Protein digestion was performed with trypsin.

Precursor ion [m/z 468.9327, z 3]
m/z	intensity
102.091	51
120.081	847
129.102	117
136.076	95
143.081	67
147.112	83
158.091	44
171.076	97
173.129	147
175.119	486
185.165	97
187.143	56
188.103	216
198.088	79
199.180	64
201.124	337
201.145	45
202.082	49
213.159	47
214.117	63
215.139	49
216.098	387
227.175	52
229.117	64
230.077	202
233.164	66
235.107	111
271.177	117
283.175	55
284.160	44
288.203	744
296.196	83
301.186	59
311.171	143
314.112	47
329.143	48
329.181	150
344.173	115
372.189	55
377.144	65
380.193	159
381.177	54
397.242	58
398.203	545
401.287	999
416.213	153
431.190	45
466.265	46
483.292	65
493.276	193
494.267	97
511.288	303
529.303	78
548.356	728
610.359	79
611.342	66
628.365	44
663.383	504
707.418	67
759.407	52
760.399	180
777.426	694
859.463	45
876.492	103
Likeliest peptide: NTLSLVNDFIIR
Conf.: 99%
Competing matches: none
Elemental formula: C63H105N17O19
Theoretical neutral mass: 1403.7773 Da
Bond coverage: 10 of 11
From protein: Pancreatic secretory granule membrane major glycoprotein GP2 (GP2, P55259)
Protein positions: 299-310
Organism: Homo sapiens
Order taken from the database: N1-T2
Annotation: 175.119 (y1 +R); 288.203 (y2 +I); 401.287 (y3 +I); 201.145 (y3²⁺); 548.356 (y4 +F); 663.383 (y5 +D); 777.426 (y6 +N); 876.492 (y7 +V); 216.098 (b2 +NT); 329.181 (b3 +L); 416.213 (b4 +S); 529.303 (b5 +L); 628.365 (b6 +V); 158.091 (y1-NH3); 271.177 (y2-NH3); 759.407 (y6-H2O); 760.399 (y6-NH3); 859.463 (y7-NH3); 198.088 (b2-H2O); 311.171 (b3-H2O); 398.203 (b4-H2O); 511.288 (b5-H2O); 610.359 (b6-H2O); 611.342 (b6-NH3); 188.103 (a2); 301.186 (a3); 173.129 (internal-LS-CO); 185.165 (internal-LV-CO); 187.143 (internal-TL-CO); 199.180 (internal-II-CO); 201.124 (internal-LS); 202.082 (internal-ND-CO); 213.159 (internal-LV); 214.117 (internal-VN); 215.139 (internal-TL); 227.175 (internal-II); 230.077 (internal-ND); 329.143 (internal-VND); 377.144 (internal-NDF); 120.081 (imm F)